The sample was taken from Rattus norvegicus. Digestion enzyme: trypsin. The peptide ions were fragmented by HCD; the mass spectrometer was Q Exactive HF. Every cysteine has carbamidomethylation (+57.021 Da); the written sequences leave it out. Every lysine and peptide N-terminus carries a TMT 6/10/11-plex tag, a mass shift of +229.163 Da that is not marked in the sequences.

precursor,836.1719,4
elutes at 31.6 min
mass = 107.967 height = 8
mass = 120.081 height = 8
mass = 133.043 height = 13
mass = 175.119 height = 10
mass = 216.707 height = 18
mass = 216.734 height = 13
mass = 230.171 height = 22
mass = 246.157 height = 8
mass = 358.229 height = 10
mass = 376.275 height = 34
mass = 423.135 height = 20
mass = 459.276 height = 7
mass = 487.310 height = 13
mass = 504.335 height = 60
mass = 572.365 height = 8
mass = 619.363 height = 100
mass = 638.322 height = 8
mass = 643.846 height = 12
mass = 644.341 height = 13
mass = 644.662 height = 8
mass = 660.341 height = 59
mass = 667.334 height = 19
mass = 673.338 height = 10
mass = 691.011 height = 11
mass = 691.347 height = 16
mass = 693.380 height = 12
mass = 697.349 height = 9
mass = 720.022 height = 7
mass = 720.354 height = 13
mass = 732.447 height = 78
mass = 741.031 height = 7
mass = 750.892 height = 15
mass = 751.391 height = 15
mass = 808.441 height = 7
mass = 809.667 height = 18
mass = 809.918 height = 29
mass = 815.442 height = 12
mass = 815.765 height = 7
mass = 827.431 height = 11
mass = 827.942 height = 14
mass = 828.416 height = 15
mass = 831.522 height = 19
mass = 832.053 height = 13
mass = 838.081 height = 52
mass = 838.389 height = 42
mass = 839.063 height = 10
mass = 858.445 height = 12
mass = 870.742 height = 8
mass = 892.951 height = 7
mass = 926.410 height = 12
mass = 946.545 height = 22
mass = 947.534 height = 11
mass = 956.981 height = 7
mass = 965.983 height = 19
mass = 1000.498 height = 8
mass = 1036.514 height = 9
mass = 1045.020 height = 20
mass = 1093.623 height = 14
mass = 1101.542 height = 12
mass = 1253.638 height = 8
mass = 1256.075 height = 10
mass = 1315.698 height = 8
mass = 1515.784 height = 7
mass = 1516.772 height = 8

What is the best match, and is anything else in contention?
* SVEDVRPHHVDTNSQSACFDVIDQK	0.99

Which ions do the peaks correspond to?
619.363 -> y3, 732.447 -> y4, 504.335 -> y2, 660.341 -> b4, 376.275 -> y1, 230.171 -> intact tag, 946.545 -> y6, 423.135 -> CFD internal, 1045.020 -> b17++, 965.983 -> b15++, 831.522 -> y5, 751.391 -> b11++ 13C, 750.892 -> b11++, 1093.623 -> y7, 487.310 -> y2-NH3, 133.043 -> imm C(cam), 693.380 -> b10++, 858.445 -> b13++, 643.846 -> b9++, 1256.075 -> b20++, 673.338 -> b16+++, 697.349 -> y10-H2O++, 1036.514 -> b17-NH3++, 1000.498 -> b16-H2O++, 1253.638 -> y8, 870.742 -> b21+++, 120.081 -> imm F, 892.951 -> b14-H2O++, 956.981 -> b15-H2O++